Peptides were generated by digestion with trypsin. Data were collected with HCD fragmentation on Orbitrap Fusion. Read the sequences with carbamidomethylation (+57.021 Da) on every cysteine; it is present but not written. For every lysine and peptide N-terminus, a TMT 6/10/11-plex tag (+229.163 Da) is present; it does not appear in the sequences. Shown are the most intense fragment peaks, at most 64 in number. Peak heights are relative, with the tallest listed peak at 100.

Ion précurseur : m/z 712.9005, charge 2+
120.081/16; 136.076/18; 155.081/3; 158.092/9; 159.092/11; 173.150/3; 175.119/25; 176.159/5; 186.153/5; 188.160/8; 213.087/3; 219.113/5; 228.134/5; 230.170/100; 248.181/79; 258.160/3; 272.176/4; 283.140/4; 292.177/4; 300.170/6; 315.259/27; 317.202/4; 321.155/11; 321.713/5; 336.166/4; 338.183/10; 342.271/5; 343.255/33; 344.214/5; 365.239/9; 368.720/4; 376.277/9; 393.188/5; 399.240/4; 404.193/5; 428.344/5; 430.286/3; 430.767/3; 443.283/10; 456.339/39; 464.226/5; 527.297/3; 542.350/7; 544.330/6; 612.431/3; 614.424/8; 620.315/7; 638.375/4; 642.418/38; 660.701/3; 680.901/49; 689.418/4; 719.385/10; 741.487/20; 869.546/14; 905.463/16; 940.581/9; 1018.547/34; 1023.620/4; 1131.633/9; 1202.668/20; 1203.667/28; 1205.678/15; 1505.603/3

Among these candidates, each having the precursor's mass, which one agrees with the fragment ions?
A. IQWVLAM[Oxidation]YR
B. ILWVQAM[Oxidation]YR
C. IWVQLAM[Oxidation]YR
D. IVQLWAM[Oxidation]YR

Best fit: B
Count the b and y ions that match: 5 for A, 8 for B, 5 for C and 5 for D.

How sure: 0.99
Peak identities: 136.076: immonium Y, 158.092: y_1-NH3, 159.092: immonium W, 175.119: y_1, 230.170: tag ion, 315.259: a_1, 321.155: y_2-NH3, 338.183: y_2, 343.255: b_1, 399.240: internal LWV, 428.344: a_2, 456.339: b_2, 527.297: internal LWVQ, 614.424: a_3, 620.315: y_5-CH4SO, 642.418: b_3, 680.901: parent-CH4SO^2, 719.385: y_6-CH4SO, 741.487: b_4, 869.546: b_5, 905.463: y_7-CH4SO, 940.581: b_6, 1018.547: y_8-CH4SO, 1023.620: b_7-CH4SO